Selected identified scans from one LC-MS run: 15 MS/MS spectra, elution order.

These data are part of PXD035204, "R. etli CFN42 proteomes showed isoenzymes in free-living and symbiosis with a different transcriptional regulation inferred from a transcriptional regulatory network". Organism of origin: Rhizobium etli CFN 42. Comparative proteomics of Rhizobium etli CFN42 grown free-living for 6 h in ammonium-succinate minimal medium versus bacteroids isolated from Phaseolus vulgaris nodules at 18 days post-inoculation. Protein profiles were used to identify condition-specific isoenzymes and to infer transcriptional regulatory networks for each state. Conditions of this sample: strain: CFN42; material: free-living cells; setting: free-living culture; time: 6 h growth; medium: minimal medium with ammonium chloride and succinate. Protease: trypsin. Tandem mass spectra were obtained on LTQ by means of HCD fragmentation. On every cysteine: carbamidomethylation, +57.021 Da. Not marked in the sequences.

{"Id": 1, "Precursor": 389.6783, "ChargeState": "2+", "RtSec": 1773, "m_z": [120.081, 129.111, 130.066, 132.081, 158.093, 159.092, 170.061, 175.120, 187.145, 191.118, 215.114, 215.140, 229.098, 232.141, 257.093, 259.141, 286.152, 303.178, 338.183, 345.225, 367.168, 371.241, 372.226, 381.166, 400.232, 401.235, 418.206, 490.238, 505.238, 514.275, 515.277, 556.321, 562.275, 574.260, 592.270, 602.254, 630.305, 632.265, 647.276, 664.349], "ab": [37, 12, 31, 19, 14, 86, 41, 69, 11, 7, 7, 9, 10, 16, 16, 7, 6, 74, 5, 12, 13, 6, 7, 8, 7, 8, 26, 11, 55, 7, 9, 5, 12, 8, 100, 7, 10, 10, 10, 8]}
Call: WSSDAGR
Probability correct: 99%
Other contenders: nothing close
Calculated monoisotopic mass: 777.3406 Da; Matched intensity: 58%
Peaks accounted for: 158.093 y1-NH3+ | 159.092 W immonium | 175.120 y1+ | 215.114 y2-NH3+ | 232.141 y2+ | 286.152 y3-NH3+ | 303.178 y3+ | 381.166 prec-NH3++ | 418.206 y4+ | 505.238 y5+ | 574.260 y6-H2O+ | 592.270 y6+

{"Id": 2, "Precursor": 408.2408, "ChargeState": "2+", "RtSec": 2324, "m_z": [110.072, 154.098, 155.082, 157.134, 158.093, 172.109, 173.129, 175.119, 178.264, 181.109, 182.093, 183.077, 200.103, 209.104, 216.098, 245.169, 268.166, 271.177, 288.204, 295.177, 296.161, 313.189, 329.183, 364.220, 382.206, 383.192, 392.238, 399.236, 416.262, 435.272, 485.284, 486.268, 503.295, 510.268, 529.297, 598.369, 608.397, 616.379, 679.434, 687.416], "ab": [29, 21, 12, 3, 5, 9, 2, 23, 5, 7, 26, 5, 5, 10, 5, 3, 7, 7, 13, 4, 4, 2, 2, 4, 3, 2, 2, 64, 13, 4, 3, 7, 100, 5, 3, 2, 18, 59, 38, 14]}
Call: QAISQIR
Probability correct: 99%
Other contenders: nothing close
Calculated monoisotopic mass: 814.4661 Da; Matched intensity: 69%
Peaks accounted for: 158.093 y1-NH3+ | 172.109 a2+ | 175.119 y1+ | 182.093 b2-H2O+ | 183.077 b2-NH3+ | 200.103 b2+ | 216.098 int SQ | 271.177 y2-NH3+ | 288.204 y2+ | 295.177 b3-H2O+ | 296.161 b3-NH3+ | 313.189 b3+ | 329.183 int ISQ | 382.206 b4-H2O+ | 383.192 b4-NH3+ | 399.236 prec-H2O++ | 416.262 y3+ | 485.284 y4-H2O+ | 486.268 y4-NH3+ | 503.295 y4+ | 510.268 b5-H2O+ | 598.369 y5-H2O+ | 616.379 y5+ | 687.416 y6+

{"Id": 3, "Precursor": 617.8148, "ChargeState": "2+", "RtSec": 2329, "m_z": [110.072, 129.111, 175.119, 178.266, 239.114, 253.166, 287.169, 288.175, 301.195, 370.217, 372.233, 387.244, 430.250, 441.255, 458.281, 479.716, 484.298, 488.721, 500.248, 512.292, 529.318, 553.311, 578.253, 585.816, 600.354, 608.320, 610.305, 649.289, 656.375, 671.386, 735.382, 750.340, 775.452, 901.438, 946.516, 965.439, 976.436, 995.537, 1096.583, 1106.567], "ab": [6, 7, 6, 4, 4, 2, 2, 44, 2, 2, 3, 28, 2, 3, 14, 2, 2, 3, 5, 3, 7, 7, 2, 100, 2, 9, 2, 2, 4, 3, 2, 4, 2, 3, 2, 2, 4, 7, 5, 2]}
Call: IRDDAIM(ox)ATGR
Probability correct: 90%
Other contenders: nothing close
Calculated monoisotopic mass: 1233.6136 Da; Matched intensity: 39%
Peaks accounted for: 175.119 y1+ | 253.166 b2-NH3+ | 500.248 b4+ | 585.816 prec-CH4SO++ | 671.386 y7-CH4SO+ | 735.382 y7+ | 901.438 y9-CH4SO+ | 965.439 y9+

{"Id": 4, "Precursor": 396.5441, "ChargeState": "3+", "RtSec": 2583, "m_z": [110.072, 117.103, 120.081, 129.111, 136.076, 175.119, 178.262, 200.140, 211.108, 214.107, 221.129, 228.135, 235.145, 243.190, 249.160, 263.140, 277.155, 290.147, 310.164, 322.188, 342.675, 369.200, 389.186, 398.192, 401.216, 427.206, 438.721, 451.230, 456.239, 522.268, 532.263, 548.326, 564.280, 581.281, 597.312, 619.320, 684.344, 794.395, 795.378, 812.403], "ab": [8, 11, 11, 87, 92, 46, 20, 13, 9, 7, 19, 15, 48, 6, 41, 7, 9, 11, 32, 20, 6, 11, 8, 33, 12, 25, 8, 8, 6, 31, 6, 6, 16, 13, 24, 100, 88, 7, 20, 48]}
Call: IYVQSGIHDR
Probability correct: 99%
Other contenders: nothing close
Calculated monoisotopic mass: 1186.6095 Da; Matched intensity: 56%
Peaks accounted for: 110.072 H immonium | 136.076 Y immonium | 175.119 y1+ | 200.140 int VQ-CO | 214.107 y3++ | 228.135 int VQ | 235.145 int YV-CO | 249.160 a2+ | 263.140 int YV | 277.155 b2+ | 290.147 y2+ | 342.675 y6++ | 398.192 y7-NH3++ | 427.206 y3+ | 456.239 y8++ | 597.312 y5+ | 684.344 y6+ | 794.395 y7-H2O+ | 795.378 y7-NH3+ | 812.403 y7+

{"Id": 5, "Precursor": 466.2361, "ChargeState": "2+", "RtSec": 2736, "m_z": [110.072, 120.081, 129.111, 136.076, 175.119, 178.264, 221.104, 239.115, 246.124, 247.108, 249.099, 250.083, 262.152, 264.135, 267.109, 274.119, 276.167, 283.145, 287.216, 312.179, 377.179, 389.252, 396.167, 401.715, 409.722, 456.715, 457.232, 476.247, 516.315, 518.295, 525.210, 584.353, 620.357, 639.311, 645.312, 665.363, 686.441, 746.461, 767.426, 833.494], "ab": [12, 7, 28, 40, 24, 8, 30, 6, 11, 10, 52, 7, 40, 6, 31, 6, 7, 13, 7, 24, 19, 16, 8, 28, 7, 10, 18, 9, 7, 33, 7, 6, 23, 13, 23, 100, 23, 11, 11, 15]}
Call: EHFELTR
Probability correct: 99%
Other contenders: nothing close
Calculated monoisotopic mass: 930.4559 Da; Matched intensity: 46%
Peaks accounted for: 110.072 H immonium | 120.081 F immonium | 175.119 y1+ | 239.115 a2+ | 249.099 b2-H2O+ | 267.109 b2+ | 276.167 y2+ | 389.252 y3+ | 396.167 b3-H2O+ | 401.715 y6++ | 457.232 prec-H2O++ | 518.295 y4+ | 525.210 b4-H2O+ | 665.363 y5+

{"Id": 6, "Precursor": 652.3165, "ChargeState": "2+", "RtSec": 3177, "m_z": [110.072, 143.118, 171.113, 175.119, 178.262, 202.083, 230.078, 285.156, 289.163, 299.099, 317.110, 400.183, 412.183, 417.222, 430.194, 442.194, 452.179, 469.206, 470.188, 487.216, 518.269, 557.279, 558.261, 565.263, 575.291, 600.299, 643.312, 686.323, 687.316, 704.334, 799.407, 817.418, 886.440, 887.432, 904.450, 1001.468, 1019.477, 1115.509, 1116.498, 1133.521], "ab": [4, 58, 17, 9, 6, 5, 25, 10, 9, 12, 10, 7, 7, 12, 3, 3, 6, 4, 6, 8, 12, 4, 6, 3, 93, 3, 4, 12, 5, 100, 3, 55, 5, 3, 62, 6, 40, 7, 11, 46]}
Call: GINDSLEGTQNR
Probability correct: 99%
Other contenders: nothing close
Calculated monoisotopic mass: 1302.6164 Da; Matched intensity: 95%
Peaks accounted for: 143.118 a2+ | 171.113 b2+ | 175.119 y1+ | 202.083 int ND-CO | 230.078 int ND | 285.156 b3+ | 289.163 y2+ | 299.099 int NDS-H2O | 317.110 int NDS | 400.183 b4+ | 417.222 y3+ | 430.194 int INDS | 469.206 b5-H2O+ | 470.188 b5-NH3+ | 487.216 b5+ | 518.269 y4+ | 557.279 y5-H2O+ | 558.261 y5-NH3+ | 575.291 y5+ | 600.299 b6+ | 643.312 prec-H2O++ | 686.323 y6-H2O+ | 704.334 y6+ | 799.407 y7-H2O+ | 817.418 y7+ | 886.440 y8-H2O+ | 887.432 y8-NH3+ | 904.450 y8+ | 1001.468 y9-H2O+ | 1019.477 y9+ | 1115.509 y10-H2O+ | 1116.498 y10-NH3+ | 1133.521 y10+

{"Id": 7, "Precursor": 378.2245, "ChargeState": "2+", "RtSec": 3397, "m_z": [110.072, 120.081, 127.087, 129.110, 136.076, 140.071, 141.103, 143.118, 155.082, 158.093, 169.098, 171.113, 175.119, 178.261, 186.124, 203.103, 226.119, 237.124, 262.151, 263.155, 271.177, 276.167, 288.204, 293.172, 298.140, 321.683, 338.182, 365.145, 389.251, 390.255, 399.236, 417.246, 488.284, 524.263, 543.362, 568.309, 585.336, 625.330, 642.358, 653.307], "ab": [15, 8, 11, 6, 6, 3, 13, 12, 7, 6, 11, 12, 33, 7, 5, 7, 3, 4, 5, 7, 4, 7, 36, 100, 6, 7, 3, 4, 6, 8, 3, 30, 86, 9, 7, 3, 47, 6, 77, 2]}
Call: LGPAELR
Probability correct: 99%
Other contenders: nothing close
Calculated monoisotopic mass: 754.4337 Da; Matched intensity: 81%
Peaks accounted for: 127.087 int GP-CO | 141.103 int PA-CO | 143.118 a2+ | 155.082 int GP | 158.093 y1-NH3+ | 169.098 int PA | 171.113 b2+ | 175.119 y1+ | 226.119 int GPA | 271.177 y2-NH3+ | 288.204 y2+ | 293.172 y5++ | 298.140 int PAE | 321.683 y6++ | 399.236 y3-H2O+ | 417.246 y3+ | 488.284 y4+ | 568.309 y5-NH3+ | 585.336 y5+ | 625.330 y6-NH3+ | 642.358 y6+

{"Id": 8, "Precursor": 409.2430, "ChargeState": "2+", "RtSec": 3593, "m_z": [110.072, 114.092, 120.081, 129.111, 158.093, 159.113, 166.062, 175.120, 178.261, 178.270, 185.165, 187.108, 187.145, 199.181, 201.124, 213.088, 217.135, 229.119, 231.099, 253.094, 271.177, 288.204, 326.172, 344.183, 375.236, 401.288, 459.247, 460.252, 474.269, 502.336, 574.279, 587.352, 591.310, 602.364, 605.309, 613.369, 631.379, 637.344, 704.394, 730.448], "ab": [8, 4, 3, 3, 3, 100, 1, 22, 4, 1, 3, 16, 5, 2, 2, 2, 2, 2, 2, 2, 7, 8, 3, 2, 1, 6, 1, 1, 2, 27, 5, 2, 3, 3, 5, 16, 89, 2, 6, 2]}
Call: SVETIIR
Probability correct: 99%
Other contenders: nothing close
Calculated monoisotopic mass: 816.4705 Da; Matched intensity: 82%
Peaks accounted for: 158.093 y1-NH3+ | 159.113 a2+ | 175.120 y1+ | 187.108 b2+ | 201.124 int VE-CO | 213.088 int ET-H2O | 229.119 int VE | 231.099 int ET | 271.177 y2-NH3+ | 288.204 y2+ | 326.172 int ETI-H2O | 344.183 int ETI | 401.288 y3+ | 502.336 y4+ | 613.369 y5-H2O+ | 631.379 y5+ | 730.448 y6+

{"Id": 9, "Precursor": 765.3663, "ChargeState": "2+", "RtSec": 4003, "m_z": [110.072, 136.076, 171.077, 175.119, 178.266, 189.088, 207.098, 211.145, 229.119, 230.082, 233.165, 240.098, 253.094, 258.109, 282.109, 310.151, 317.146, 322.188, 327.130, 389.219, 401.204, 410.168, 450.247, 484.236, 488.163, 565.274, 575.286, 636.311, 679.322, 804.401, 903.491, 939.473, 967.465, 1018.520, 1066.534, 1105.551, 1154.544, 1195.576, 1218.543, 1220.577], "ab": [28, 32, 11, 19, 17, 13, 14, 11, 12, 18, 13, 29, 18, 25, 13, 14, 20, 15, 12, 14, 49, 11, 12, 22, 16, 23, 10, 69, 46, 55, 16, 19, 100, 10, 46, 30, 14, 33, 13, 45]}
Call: TAHDSDSALAAISDR
Probability correct: 90%
Other contenders: nothing close
Calculated monoisotopic mass: 1528.7118 Da; Matched intensity: 21%
Peaks accounted for: 110.072 H immonium | 175.119 y1+ | 310.151 b3+ | 679.322 y13++ | 903.491 y9+ | 1018.520 y10+ | 1105.551 y11+ | 1220.577 y12+

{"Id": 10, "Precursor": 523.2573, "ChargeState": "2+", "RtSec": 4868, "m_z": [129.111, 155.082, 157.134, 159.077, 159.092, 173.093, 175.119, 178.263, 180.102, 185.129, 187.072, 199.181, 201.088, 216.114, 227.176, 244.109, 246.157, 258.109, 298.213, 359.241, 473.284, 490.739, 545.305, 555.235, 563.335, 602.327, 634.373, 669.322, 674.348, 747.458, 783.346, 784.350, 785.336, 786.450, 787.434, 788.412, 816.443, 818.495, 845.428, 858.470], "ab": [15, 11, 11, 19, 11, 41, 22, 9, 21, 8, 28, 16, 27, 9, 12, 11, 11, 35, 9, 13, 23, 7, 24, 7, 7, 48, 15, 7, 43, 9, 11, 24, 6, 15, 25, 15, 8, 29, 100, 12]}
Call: AEGWENLAR
Probability correct: 99%
Other contenders: nothing close
Calculated monoisotopic mass: 1044.4989 Da; Matched intensity: 56%
Peaks accounted for: 157.134 int LA-CO | 159.077 int EG-CO | 159.092 W immonium | 173.093 a2+ | 175.119 y1+ | 185.129 int LA | 187.072 int EG | 201.088 b2+ | 216.114 int GW-CO | 244.109 int GW | 246.157 y2+ | 258.109 b3+ | 359.241 y3+ | 473.284 y4+ | 602.327 y5+ | 788.412 y6+ | 845.428 y7+

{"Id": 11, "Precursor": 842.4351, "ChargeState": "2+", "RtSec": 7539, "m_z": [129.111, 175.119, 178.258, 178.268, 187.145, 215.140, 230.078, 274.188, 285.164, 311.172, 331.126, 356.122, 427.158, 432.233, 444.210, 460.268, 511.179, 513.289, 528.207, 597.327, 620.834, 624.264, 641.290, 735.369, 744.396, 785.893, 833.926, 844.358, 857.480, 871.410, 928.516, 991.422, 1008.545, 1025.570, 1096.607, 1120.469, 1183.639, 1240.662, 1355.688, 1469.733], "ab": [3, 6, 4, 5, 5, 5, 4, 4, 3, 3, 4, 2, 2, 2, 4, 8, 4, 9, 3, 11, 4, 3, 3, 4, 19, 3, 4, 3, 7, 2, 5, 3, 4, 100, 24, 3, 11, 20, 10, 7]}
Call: LTNDGSAPAIFHWVR
Probability correct: 99%
Other contenders: nothing close
Calculated monoisotopic mass: 1682.8529 Da; Matched intensity: 87%
Peaks accounted for: 175.119 y1+ | 187.145 a2+ | 215.140 b2+ | 230.078 int ND | 274.188 y2+ | 311.172 b3-H2O+ | 331.126 int TND | 444.210 b4+ | 460.268 y3+ | 513.289 y8++ | 597.327 y4+ | 620.834 y11++ | 641.290 b7-H2O+ | 735.369 y13++ | 744.396 y5+ | 785.893 y14++ | 833.926 prec-NH3++ | 857.480 y6+ | 928.516 y7+ | 1008.545 y8-NH3+ | 1025.570 y8+ | 1096.607 y9+ | 1183.639 y10+ | 1240.662 y11+ | 1355.688 y12+ | 1469.733 y13+

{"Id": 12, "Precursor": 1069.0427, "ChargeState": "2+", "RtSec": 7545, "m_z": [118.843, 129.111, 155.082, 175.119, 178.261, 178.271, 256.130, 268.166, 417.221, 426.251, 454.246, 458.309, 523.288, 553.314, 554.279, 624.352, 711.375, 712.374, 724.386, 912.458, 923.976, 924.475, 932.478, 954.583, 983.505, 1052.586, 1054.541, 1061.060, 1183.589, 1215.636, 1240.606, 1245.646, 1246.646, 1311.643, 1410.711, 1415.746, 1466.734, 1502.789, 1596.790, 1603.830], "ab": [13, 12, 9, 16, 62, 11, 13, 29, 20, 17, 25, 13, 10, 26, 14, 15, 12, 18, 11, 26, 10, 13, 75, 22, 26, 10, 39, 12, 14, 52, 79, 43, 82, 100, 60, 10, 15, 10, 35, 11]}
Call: SSVPGLWVAGEAASTGLHGANR
Probability correct: 99%
Other contenders: nothing close
Calculated monoisotopic mass: 2136.0712 Da; Matched intensity: 59%
Peaks accounted for: 155.082 int PG | 175.119 y1+ | 256.130 b3-H2O+ | 268.166 int PGL | 417.221 y4+ | 454.246 int PGLW | 523.288 b6-H2O+ | 553.314 int PGLWV | 554.279 y5+ | 624.352 int PGLWVA | 724.386 y7+ | 912.458 y9+ | 932.478 y19++ | 983.505 y10+ | 1054.541 y11+ | 1183.589 y12+ | 1240.606 y13+ | 1311.643 y14+ | 1410.711 y15+ | 1596.790 y16+

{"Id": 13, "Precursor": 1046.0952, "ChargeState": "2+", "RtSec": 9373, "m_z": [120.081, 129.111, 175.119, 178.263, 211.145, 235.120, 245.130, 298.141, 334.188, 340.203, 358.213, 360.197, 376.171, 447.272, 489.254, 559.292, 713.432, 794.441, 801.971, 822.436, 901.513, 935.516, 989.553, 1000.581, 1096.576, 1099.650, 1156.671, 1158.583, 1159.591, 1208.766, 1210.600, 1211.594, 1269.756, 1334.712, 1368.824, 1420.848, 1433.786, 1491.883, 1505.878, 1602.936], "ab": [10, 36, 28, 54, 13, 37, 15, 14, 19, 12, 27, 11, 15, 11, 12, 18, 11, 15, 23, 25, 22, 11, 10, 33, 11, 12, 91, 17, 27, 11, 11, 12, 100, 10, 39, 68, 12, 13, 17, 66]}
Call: LPFMPHVIGVVTSPTGAVIR
Probability correct: 99%
Other contenders: nothing close
Calculated monoisotopic mass: 2090.1711 Da; Matched intensity: 68%
Peaks accounted for: 120.081 F immonium | 175.119 y1+ | 211.145 b2+ | 235.120 int PH | 245.130 int PF | 334.188 int PHV | 340.203 b3-H2O+ | 358.213 b3+ | 376.171 int PFM | 447.272 int PHVI | 489.254 b4+ | 713.432 y7+ | 794.441 a7+ | 801.971 y16++ | 822.436 b7+ | 901.513 y9+ | 935.516 b8+ | 989.553 y19++ | 1000.581 y10+ | 1099.650 y11+ | 1156.671 y12+ | 1269.756 y13+ | 1368.824 y14+ | 1505.878 y15+ | 1602.936 y16+

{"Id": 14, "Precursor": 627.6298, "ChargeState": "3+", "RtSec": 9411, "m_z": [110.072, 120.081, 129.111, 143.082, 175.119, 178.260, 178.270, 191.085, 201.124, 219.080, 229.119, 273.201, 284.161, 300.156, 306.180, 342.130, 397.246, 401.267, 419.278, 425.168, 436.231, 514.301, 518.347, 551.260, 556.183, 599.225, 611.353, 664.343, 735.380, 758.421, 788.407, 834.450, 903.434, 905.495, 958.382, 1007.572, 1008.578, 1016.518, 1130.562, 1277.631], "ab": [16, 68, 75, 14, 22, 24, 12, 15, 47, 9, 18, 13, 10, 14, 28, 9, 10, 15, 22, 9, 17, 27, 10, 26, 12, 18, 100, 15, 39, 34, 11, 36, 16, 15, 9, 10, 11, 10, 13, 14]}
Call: SMSVEPDETFFPPLER
Probability correct: 90%
Other contenders: nothing close
Calculated monoisotopic mass: 1879.8662 Da; Matched intensity: 38%
Peaks accounted for: 120.081 F immonium | 175.119 y1+ | 191.085 a2+ | 219.080 b2+ | 306.180 y5++ | 342.130 int EPD | 514.301 y4+ | 611.353 y5+ | 758.421 y6+ | 905.495 y7+ | 958.382 b9-H2O+

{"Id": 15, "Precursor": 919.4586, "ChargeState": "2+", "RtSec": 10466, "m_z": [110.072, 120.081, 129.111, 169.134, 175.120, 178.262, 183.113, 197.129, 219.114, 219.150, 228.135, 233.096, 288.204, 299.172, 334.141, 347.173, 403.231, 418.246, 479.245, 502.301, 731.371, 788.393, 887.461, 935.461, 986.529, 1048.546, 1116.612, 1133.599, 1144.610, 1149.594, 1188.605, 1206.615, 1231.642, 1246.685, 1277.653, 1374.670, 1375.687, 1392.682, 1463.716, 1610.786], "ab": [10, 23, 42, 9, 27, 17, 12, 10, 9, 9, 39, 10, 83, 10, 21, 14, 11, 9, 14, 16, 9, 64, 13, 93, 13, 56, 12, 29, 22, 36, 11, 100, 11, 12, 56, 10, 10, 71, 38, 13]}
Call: GAVFADAGTLFGNDVDLR
Probability correct: 99%
Other contenders: nothing close
Calculated monoisotopic mass: 1836.9006 Da; Matched intensity: 73%
Peaks accounted for: 120.081 F immonium | 175.120 y1+ | 219.114 int FA | 228.135 b3+ | 288.204 y2+ | 334.141 int FAD | 403.231 y3+ | 502.301 y4+ | 731.371 y6+ | 788.393 y7+ | 935.461 y8+ | 1048.546 y9+ | 1149.594 y10+ | 1188.605 y11-H2O+ | 1206.615 y11+ | 1277.653 y12+ | 1374.670 y13-H2O+ | 1392.682 y13+ | 1463.716 y14+ | 1610.786 y15+